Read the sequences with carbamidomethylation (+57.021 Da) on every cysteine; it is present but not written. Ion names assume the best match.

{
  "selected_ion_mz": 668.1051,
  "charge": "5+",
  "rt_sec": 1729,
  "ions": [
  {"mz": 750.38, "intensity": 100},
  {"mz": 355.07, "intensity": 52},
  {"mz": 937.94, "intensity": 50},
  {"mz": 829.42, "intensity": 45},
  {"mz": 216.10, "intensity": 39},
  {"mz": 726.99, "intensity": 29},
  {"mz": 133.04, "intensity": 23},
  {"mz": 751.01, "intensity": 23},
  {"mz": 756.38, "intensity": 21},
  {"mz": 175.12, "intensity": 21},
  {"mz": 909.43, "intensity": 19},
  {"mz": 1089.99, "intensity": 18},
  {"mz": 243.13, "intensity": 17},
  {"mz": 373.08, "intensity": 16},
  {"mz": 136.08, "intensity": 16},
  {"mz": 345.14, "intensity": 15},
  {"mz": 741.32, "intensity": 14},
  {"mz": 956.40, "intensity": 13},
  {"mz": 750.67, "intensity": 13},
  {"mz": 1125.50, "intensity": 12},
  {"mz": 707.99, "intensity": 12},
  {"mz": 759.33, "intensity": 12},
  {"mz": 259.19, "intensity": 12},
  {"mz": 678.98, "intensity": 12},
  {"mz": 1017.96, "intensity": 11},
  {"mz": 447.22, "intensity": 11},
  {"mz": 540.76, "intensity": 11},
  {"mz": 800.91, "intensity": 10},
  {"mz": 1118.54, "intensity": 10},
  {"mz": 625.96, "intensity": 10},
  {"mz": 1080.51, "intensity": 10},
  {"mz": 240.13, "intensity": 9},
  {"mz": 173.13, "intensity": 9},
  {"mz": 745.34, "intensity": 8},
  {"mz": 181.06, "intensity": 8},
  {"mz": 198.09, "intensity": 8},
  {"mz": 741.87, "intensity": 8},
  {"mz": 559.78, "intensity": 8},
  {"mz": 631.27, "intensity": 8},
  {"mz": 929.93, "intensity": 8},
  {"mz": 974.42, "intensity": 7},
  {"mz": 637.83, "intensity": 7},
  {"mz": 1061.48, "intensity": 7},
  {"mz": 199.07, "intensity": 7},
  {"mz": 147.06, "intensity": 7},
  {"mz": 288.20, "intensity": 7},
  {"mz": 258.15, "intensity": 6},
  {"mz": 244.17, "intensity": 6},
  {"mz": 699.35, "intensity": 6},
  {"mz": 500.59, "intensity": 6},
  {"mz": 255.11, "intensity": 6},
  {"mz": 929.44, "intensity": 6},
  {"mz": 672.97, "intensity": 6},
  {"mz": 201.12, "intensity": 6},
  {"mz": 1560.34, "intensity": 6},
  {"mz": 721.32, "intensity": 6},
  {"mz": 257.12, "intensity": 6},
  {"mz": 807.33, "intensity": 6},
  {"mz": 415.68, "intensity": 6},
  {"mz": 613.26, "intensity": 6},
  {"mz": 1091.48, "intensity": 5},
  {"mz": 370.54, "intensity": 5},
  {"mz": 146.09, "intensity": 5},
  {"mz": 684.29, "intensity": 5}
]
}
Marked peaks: 175.12 y1 +R; 699.35 y7; 756.38 y8 +G; 447.22 y9^2+ +H; 1118.54 y12 +PGA; 559.78 y12^2+; 637.83 y13^2+ +R; 750.38 y15^2+ +PQ; 500.59 y15^3+; 800.91 y16^2+ +T; 829.42 y17^2+ +G; 909.43 y18^2+ +C; 937.94 y19^2+ +G; 1017.96 y20^2+ +C; 678.98 y20^3+; 1061.48 y21^2+ +S; 707.99 y21^3+; 1089.99 y22^2+ +G; 726.99 y22^3+; 1125.50 y23^2+ +A; 750.67 y23^3+; 216.10 b2 +SQ; 345.14 b3 +E; 631.27 b7; 759.33 b9 +AG; 974.42 b12 +AGS; 741.87 y15-17^2+; 929.44 y19-17^2+; 198.09 b2-18; 199.07 b2-17; 613.26 b7-18; 741.32 b9-18; 956.40 b12-18; 173.13 internal-SL-28; 201.12 internal-SL; 240.13 internal-GSL-18; 257.12 internal-GAGA; 258.15 internal-GSL; 133.04 immonium C(cam); 751.01 y23^3+ 13C
Possible identities:
1) SQEAGTGAGAGSLAGSCGCGTPQRPGAHGSSAAAHR - 0.99
PTMs: only the fixed ones
Monoisotopic mass: 3335.4868 Da
Share of listed intensity explained: 73%
Backbone bonds with an ion: 20 of 35
Measured neutral mass: 3335.489 Da
Residues the ladder does not order: S1-Q2, A4-G7, A8-G9, A10-S12, P22-Q23, P25-A27, S30-H35

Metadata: Sample from Homo sapiens. Experimental condition: clinical group: histologically normal; time: fetal; material: ovary; extract: SDS-PAGE gel protein fractionation; method: gel fractionation, LTQ Orbitrap Velos; fraction: 16. Fragmented using HCD.